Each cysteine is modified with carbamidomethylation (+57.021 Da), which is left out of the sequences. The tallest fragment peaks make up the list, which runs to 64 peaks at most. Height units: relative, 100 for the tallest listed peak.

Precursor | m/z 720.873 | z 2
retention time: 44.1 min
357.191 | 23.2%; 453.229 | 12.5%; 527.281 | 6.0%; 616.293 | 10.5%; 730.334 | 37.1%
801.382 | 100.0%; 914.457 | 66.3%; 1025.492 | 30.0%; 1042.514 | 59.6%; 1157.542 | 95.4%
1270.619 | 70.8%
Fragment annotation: y3 (453.229) | y4 (616.293) | y5 (730.334) | y7 (914.457) | y8 (1042.514) | y9 (1157.542) | y10 (1270.619) | b5 (527.281) | y8-NH3 (1025.492)
Sequences that fit: {"AVLDQLANYFMR": "almost certain"}
Modifications: none
Molecular formula: C65H101N17O18S
Share of listed intensity explained: 76%
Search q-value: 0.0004
Precursor neutral mass: 1439.731 Da

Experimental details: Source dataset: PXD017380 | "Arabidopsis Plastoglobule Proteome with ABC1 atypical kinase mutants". Sample source (organism): Arabidopsis thaliana. The sample: strain: Col-0; time: 2.5 weeks growth; medium: soil, 16 hour photoperiod. Digest: trypsin. Measurements were performed with Q Exactive as the instrument.